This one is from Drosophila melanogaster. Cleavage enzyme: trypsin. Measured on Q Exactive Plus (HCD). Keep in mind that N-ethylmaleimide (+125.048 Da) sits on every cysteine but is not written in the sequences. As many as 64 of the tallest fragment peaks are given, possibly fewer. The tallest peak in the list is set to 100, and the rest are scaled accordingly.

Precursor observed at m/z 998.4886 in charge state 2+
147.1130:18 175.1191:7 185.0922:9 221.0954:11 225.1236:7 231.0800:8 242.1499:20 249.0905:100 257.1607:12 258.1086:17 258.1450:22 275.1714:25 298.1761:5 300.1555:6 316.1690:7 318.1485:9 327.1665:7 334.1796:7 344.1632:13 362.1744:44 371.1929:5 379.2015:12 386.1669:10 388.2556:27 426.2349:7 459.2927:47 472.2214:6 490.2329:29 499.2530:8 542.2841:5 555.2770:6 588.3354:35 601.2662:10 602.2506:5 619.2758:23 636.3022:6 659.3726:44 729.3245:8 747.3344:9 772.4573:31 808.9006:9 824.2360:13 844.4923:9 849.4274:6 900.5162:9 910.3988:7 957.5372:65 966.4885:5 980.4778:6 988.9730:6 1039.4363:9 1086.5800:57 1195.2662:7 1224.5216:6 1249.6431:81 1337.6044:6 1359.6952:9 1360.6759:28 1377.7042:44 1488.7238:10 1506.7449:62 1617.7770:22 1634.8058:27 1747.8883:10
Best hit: M[Oxidation]TLQEQYEGQLAEALQK (secure)
Molecular formula: C85H138N22O31S; Calculated monoisotopic mass: 1994.9619 Da; Mass error: +0.4 ppm; Intensity explained: 91%; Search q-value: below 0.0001; Precursor neutral mass: 1994.963 Da
Annotation: 147.1130: y1 | 275.1714: y2 | 388.2556: y3 | 459.2927: y4 | 588.3354: y5 | 659.3726: y6 | 772.4573: y7 | 900.5162: y8 | 957.5372: y9 | 1086.5800: y10 | 1249.6431: y11 | 1377.7042: y12 | 1506.7449: y13 | 1634.8058: y14 | 1747.8883: y15 | 249.0905: b2 | 362.1744: b3 | 490.2329: b4 | 619.2758: b5 | 747.3344: b6 | 910.3988: b7 | 1039.4363: b8 | 1224.5216: b10 | 1337.6044: b11 | 257.1607: y2-H2O | 258.1450: y2-NH3 | 1359.6952: y12-H2O | 1360.6759: y12-NH3 | 1488.7238: y13-H2O | 1617.7770: y14-NH3 | 808.9006: y14-H2O^2 | 185.0922: b2-CH4SO | 231.0800: b2-H2O | 298.1761: b3-CH4SO | 344.1632: b3-H2O | 426.2349: b4-CH4SO | 472.2214: b4-H2O | 555.2770: b5-CH4SO | 601.2662: b5-H2O | 602.2506: b5-NH3 | 729.3245: b6-H2O | 221.0954: a2 | 334.1796: a3 | 966.4885: precursor-CH4SO^2 | 242.1499: internal LQ | 258.1086: internal QE | 371.1929: internal LQE | 386.1669: internal QEQ | 499.2530: internal LQEQ